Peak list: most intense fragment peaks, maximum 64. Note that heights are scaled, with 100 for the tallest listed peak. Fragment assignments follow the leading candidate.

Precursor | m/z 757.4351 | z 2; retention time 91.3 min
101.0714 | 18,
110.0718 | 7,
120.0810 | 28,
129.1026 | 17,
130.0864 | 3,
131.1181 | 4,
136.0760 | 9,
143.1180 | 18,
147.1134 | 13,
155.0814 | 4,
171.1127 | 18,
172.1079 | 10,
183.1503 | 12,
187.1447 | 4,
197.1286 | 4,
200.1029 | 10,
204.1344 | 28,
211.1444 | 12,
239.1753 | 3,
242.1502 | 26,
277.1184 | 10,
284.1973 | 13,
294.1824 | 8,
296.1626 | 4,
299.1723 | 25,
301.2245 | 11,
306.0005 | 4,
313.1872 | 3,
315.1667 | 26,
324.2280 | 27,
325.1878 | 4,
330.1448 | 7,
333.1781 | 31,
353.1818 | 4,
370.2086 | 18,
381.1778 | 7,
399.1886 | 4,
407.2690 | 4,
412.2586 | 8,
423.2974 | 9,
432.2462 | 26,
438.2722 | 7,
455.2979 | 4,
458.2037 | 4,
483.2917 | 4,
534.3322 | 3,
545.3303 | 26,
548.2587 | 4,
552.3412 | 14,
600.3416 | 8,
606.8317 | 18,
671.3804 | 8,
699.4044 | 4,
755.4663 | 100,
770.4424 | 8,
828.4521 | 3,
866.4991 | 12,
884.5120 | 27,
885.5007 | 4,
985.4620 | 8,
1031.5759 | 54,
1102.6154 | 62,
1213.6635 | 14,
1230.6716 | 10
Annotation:
- 147.1134: y1
- 204.1344: y2
- 333.1781: y3
- 432.2462: y4
- 545.3303: y5
- 755.4663: y7
- 884.5120: y8
- 1031.5759: y9
- 1102.6154: y10
- 1230.6716: y11
- 171.1127: b2
- 284.1973: b3
- 412.2586: b4
- 483.2917: b5
- 129.1026: y1-H2O
- 130.0864: y1-NH3
- 315.1667: y3-H2O
- 866.4991: y8-H2O
- 1213.6635: y11-NH3
- 606.8317: y11-H2O 2+
- 143.1180: a2
- 455.2979: a5
- 172.1079: int(QA-CO)
- 183.1503: int(PI-CO)
- 200.1029: int(QA)
- 211.1444: int(PI)
- 242.1502: int(IQ)
- 277.1184: int(FE)
- 299.1723: int(GIQ)
- 313.1872: int(IQA)
- 324.2280: int(PIL)
- 370.2086: int(GIQA)
- 423.2974: int(PILV)
- 552.3412: int(PILVE)
- 101.0714: imm(Q)
- 120.0810: imm(F)
Match: LGIQAFEPILVEGK
Reliability: 0.99
Formula: C71H116N16O20; Calculated monoisotopic mass: 1512.8552 Da; Mass error: +0.3 ppm; Intensity explained: 83%; Bonds covered: 11 of 13; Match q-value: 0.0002; Protein's organism: Clostridioides difficile; Neutral mass: 1512.856 Da; Order taken from the database: L1-G2, P8-I9

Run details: The sample is from Clostridioides difficile 630. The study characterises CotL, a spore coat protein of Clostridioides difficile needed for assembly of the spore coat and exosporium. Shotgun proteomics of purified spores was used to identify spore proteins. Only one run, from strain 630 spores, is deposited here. Sample conditions: strain: 630; material: spores; extract: total spore proteins, urea 8 M. Proteins were subjected to digestion with trypsin. Fragmentation by HCD; spectra measured on Q Exactive HF.